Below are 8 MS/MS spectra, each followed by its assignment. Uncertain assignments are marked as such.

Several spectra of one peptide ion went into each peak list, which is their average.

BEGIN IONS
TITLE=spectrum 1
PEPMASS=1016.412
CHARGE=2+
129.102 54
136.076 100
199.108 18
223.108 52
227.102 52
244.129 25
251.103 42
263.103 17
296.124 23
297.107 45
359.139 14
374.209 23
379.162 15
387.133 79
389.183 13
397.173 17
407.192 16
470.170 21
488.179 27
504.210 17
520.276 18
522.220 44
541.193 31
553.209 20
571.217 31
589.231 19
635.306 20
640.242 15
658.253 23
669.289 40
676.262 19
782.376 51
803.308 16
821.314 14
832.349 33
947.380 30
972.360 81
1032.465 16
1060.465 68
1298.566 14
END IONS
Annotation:
136.076 → imm. Y
199.108 → int(PE-CO)
227.102 → int(PE)
244.129 → int(KD)
251.103 → a2
263.103 → int(DF)
297.107 → y2
387.133 → int(PEC[+57.0215])
389.183 → b3-H2O
407.192 → b3
488.179 → int(PEC[+57.0215]T)
504.210 → b4-H2O
522.220 → b4
541.193 → int(DFYD)
589.231 → int(PEC[+57.0215]TT)
669.289 → b5
676.262 → int(PEC[+57.0215]TTS)
832.349 → b6
947.380 → b7
972.360 → y8
1032.465 → a8
1060.465 → b8
Possible peptides:
1) DYKDFYDIPEC[+57.0215]TTSYD (0.90)

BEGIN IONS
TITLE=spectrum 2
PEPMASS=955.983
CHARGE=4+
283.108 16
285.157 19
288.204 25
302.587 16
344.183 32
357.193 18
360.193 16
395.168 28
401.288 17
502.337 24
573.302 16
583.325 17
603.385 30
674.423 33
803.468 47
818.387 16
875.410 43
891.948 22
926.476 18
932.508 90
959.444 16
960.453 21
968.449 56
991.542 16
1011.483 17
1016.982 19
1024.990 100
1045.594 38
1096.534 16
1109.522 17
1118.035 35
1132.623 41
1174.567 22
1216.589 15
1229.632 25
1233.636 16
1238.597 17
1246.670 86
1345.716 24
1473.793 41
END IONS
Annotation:
285.157 → int(AVN)
288.204 → y2
357.193 → int(WLG)
395.168 → b3
401.288 → y3
502.337 → y4
603.385 → y5
674.423 → y6
803.468 → y7
818.387 → b13^2
875.410 → b14^2
932.508 → y8
959.444 → b15-H2O^2
968.449 → b15^2
1024.990 → b16^2
1045.594 → y9
1109.522 → b17-NH3^2
1118.035 → b17^2
1132.623 → y10
1174.567 → b18^2
1229.632 → y11-NH3
1238.597 → b20^2
1246.670 → y11
1473.793 → y14
Possible peptides:
1) EQHPEMTQYHIIQNWLWLGAVNSLEEATTLIR (0.99)
From protein: Excinuclease cho (cho, P76213); Protein positions: 228-259

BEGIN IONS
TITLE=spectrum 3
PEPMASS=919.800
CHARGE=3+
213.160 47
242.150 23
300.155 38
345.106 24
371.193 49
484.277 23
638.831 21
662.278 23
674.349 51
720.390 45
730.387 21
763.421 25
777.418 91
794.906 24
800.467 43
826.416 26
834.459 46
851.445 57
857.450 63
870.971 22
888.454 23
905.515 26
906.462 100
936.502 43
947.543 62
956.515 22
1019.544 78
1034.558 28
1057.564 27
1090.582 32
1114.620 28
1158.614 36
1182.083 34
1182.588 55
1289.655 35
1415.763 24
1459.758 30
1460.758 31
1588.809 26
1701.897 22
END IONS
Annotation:
300.155 → b3
956.515 → b16-NH3^2
1114.620 → b10
Possible peptides:
1) ELGLSLPRFTAHTWYRQPNEADR (0.60)
2) anything else (0.40)

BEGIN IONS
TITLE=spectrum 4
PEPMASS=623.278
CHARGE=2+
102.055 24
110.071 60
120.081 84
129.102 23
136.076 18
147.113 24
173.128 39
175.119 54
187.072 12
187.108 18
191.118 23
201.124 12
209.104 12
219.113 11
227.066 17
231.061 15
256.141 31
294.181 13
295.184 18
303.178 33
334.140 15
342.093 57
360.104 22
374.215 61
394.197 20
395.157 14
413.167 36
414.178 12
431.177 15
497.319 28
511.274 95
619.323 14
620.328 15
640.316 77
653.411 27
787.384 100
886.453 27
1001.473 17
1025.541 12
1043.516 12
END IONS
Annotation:
102.055 → a1
110.071 → imm. H
120.081 → imm. F
175.119 → y1
209.104 → int(HA)
227.066 → b2-H2O
231.061 → int(N[+0.9840]D)
256.141 → y5^2
303.178 → y3
342.093 → b3-H2O
360.104 → b3
374.215 → y4
394.197 → y7^2
414.178 → int(FEH)
511.274 → y5
640.316 → y6
787.384 → y7
886.453 → y8
1001.473 → y9
Possible peptides:
1) EN[+0.9840]DVFEHAGAR (0.99)
From protein: Fe(3+) dicitrate transport protein FecA (fecA, P13036); Protein positions: 127-137

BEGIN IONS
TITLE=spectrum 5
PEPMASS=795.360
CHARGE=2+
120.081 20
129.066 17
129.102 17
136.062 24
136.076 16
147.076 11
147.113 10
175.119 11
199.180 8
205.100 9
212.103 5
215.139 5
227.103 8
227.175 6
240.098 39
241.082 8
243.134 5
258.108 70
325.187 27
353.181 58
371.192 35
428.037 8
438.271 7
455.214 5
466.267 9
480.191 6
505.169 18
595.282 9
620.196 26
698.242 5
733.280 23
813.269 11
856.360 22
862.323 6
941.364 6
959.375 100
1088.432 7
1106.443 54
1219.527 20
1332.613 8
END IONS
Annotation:
120.081 → imm. F
129.102 → y1-H2O
136.076 → imm. Y
147.113 → y1
199.180 → int(II-CO)
215.139 → int(EI-CO)
227.103 → int(PE)
227.175 → int(II)
240.098 → b2-H2O
241.082 → b2-NH3
243.134 → int(EI)
258.108 → b2
353.181 → b3-H2O
371.192 → b3
455.214 → int(PEID)
466.267 → b4-H2O
480.191 → y7^2
505.169 → y3
620.196 → y4
698.242 → int(PEIDY[+79.9663])
733.280 → y5
813.269 → int(PEIDY[+79.9663]D)
862.323 → y6
941.364 → y7-H2O
959.375 → y7
1088.432 → y8-H2O
1106.443 → y8
1219.527 → y9
1332.613 → y10
Possible peptides:
1) EQIIFPEIDY[+79.9663]DK (0.99)
From protein: Large ribosomal subunit protein uL5 (rplE, P62399); Protein positions: 134-145

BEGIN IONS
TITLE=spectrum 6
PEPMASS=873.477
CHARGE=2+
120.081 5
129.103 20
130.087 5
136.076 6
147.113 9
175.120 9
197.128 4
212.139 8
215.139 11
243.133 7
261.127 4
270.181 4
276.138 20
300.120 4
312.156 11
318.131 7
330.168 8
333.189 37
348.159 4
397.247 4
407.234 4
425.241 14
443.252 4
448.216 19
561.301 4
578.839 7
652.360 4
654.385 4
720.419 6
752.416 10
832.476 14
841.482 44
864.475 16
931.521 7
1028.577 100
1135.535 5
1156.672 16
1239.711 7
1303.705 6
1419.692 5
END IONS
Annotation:
175.120 → y1
215.139 → a2
243.133 → b2
261.127 → int(LM[+15.9949])
276.138 → int(M[+15.9949]K)
312.156 → b3-H2O
330.168 → b3
333.189 → y3
348.159 → int(SLM[+15.9949])
425.241 → b4-H2O
443.252 → b4
448.216 → y4
561.301 → y5
578.839 → y11^2
652.360 → y12^2
654.385 → b6-CH4SO
720.419 → y14-CH4SO^2
752.416 → y14^2
841.482 → parent-CH4SO^2
864.475 → parent-H2O^2
931.521 → y9
1028.577 → y10
1156.672 → y11
1239.711 → y12-CH4SO
1303.705 → y12
Possible peptides:
1) EISLM[+15.9949]KPGSLLIN[+0.9840]ASR (0.99)
From protein: D-3-phosphoglycerate dehydrogenase (serA, P0A9T0); Protein positions: 225-240

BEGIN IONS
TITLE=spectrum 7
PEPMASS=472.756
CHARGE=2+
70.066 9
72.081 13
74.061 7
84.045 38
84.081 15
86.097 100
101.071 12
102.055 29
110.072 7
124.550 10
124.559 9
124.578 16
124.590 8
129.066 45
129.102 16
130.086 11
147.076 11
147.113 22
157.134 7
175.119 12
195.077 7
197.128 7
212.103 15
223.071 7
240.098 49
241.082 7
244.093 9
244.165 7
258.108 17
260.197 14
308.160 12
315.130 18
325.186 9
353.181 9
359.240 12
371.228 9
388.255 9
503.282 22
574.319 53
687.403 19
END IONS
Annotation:
84.045 → imm. E-H2O
84.081 → imm. K-NH3
86.097 → imm. L/I
101.071 → imm. Q
102.055 → a1
129.102 → y1-H2O
130.086 → y1-NH3
147.113 → y1
240.098 → b2-H2O
241.082 → b2-NH3
244.093 → int(DQ)
258.108 → b2
260.197 → y2
315.130 → int(ADQ)
353.181 → b3-H2O
371.228 → y3-NH3
388.255 → y3
503.282 → y4
574.319 → y5
687.403 → y6
Possible peptides:
1) EQIADQLK (0.99)
From protein: Mating pair stabilization protein TraN (traN, P24082); Protein positions: 591-598

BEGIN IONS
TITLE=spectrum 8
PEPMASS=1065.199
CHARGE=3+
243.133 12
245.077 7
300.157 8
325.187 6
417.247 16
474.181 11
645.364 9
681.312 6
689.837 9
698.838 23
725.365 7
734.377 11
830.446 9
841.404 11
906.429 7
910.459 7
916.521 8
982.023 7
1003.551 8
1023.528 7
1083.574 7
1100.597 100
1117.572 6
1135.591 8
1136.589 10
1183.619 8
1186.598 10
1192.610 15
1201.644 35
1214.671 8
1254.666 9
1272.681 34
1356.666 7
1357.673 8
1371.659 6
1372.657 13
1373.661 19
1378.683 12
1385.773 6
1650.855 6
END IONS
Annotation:
243.133 → b2
300.157 → int(LAN[+0.9840])
417.247 → y3
645.364 → y5
910.459 → b8
916.521 → y8
1003.551 → y9
1023.528 → b9
1083.574 → y10-NH3
1100.597 → y10
1186.598 → b10
Possible peptides:
1) ELLTQMGHLYGHVADELAN[+0.9840]PSSAILDIER (0.90)

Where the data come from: Taxonomy: Escherichia coli. Fragmentation | HCD.